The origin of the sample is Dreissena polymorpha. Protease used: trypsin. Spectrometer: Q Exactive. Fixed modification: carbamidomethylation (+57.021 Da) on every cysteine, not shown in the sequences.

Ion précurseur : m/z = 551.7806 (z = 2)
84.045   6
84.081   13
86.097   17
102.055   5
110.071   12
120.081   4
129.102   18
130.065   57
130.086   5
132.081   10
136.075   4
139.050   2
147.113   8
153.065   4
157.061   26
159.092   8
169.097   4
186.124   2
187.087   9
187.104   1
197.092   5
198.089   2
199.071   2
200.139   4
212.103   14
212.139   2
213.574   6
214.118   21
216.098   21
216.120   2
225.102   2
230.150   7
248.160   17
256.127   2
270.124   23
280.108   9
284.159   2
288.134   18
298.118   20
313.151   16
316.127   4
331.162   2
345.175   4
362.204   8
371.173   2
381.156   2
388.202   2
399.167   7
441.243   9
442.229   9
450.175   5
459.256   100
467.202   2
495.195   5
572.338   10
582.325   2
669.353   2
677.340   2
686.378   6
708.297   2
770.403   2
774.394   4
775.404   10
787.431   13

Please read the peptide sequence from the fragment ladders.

Precursor m/z 551.7806 at 2+ works out to 1101.547 Da neutral mass.

From the C-terminus, the y series, with water plus one proton (19.018) as its origin:
y1 147.113: +128.095 = K
y2 248.160: +101.047 = T
y3 362.204: +114.044 = N
y4 459.256: +97.052 = P
y5 572.338: +113.082 = L/I
y6 686.378: +114.040 = N
y7 787.431: +101.053 = T
Last y ion to whole peptide (MH+): 315.12 = tentatively E + W, order unknown

These singly charged ions give only part of the sequence: [gap 315.12]TNLPNTK. I and L are not distinguished.

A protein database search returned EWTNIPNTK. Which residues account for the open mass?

The gap of 315.12 is EW, calculated 315.122.
Calculated mass 1101.545 Da; observed 1101.547 Da.

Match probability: 99%
Interpreted peaks:
m/z 459.26: y4+
m/z 216.10: int. TN
m/z 298.12: b2-H2O+
m/z 288.13: a2+
m/z 129.10: y1-H2O+
m/z 86.10: immonium L/I
m/z 248.16: y2+
m/z 313.15: int. PNT
m/z 212.10: int. PN
m/z 787.43: y7+
m/z 84.08: immonium K-NH3
m/z 572.34: y5+
m/z 442.23: y4-NH3+
m/z 441.24: y4-H2O+
m/z 147.11: y1+
m/z 159.09: immonium W
m/z 362.20: y3+
m/z 230.15: y2-H2O+
m/z 399.17: b3-H2O+
m/z 84.05: immonium E-H2O
m/z 686.38: y6+
m/z 102.06: a1+
m/z 130.09: y1-NH3+
m/z 345.18: y3-NH3+
m/z 316.13: b2+
m/z 770.40: y7-NH3+
m/z 198.09: int. TN-H2O
m/z 669.35: y6-NH3+